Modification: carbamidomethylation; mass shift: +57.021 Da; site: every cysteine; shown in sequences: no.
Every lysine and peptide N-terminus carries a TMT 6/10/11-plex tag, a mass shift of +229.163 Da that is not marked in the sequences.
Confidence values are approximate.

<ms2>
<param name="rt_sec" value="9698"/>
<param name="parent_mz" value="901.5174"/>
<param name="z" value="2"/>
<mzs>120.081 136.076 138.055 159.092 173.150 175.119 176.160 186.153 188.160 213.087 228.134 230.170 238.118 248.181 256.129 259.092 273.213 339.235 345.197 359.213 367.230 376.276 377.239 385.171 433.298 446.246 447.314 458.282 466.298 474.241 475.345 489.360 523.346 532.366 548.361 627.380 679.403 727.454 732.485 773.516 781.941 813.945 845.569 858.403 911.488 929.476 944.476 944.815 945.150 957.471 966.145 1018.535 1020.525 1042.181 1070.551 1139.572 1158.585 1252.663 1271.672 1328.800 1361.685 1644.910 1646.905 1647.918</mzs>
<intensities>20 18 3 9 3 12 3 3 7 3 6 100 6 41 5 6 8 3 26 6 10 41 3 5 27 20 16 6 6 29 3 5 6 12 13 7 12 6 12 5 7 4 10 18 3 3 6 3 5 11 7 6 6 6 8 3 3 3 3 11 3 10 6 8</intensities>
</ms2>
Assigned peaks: 376.276 is y1 | 433.298 is y2 | 532.366 is y3 | 732.485 is y5 | 845.569 is y6 | 1328.800 is y11 | 345.197 is b1 | 474.241 is b2 | 858.403 is b6 | 957.471 is b7 | 1070.551 is b8 | 1139.572 is b9-H2O | 1252.663 is b10-H2O | 446.246 is a2 | 929.476 is a7 | 238.118 is int(PTG-H2O) | 256.129 is int(PTG) | 385.171 is int(EPTG) | 230.170 is cleaved tag
First choice: DEPTGEVLSLVGK, probability 0.99
Precursor mass error: -2.0 ppm | Explained intensity: 51% | Bonds covered: 8 of 12 | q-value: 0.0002 | From protein: U5 small nuclear ribonucleoprotein 200 kDa helicase (SNRNP200, O75643) | Protein positions: 34-46 | Species: Homo sapiens | Neutral mass: 1801.020 Da

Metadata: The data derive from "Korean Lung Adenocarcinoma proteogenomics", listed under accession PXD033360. The sample analysed here came from Homo sapiens. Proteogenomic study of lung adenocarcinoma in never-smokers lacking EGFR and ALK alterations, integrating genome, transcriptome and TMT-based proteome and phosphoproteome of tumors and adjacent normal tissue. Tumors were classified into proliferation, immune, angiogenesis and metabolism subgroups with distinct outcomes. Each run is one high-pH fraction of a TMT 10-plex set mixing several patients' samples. Sample details: material: lung tissue; clinical group: never-smoker lung adenocarcinoma without EGFR or ALK alteration; extract: tryptic peptides, high-pH reversed-phase fraction, global proteome; fraction: 10. The digest was prepared with trypsin. Recorded with HCD fragmentation (instrument: Q Exactive).